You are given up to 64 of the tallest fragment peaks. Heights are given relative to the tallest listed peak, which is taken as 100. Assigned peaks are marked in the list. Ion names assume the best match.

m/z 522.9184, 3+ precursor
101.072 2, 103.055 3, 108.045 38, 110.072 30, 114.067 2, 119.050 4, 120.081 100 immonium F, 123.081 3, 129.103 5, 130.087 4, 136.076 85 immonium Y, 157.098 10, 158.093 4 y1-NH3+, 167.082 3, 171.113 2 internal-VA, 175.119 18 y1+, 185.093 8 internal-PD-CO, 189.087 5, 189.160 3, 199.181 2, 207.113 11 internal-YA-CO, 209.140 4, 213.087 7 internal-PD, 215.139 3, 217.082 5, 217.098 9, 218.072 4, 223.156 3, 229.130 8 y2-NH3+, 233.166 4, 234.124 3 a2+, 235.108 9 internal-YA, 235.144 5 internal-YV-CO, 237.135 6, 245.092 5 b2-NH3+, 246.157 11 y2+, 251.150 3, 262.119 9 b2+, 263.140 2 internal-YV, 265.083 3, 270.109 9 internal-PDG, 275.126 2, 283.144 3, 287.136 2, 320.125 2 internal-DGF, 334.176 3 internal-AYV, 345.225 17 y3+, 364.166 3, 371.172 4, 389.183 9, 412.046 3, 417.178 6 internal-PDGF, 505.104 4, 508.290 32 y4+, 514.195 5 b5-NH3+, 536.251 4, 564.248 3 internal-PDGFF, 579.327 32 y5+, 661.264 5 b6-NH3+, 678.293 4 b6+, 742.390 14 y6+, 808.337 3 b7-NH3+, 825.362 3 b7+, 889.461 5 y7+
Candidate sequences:
  FNPDGFFYAYVAR: 0.99
Mods: none
Theoretical neutral mass: 1565.7303 Da
Precursor mass error: +1.9 ppm
Share of listed intensity explained: 69%
Backbone bonds with an ion: 8 of 12
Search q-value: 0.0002
Protein: Vacuolar fusion protein MON1 homolog B (MON1B, Q7L1V2)
Species: Homo sapiens

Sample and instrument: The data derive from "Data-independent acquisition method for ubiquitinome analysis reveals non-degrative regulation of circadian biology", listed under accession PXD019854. The sample originates from Homo sapiens. Recorded for this sample: strain: U2OS; material: cells; treatment: MG132 (proteasome inhibitor); dose: 10 µM; time: 4 h; medium: DMEM with 10% fetal bovine serum; extract: diGly (K-ε-GG) antibody enrichment; fraction: pool P1. Digestion protease: trypsin. Spectra from Q Exactive, fragmentation method HCD.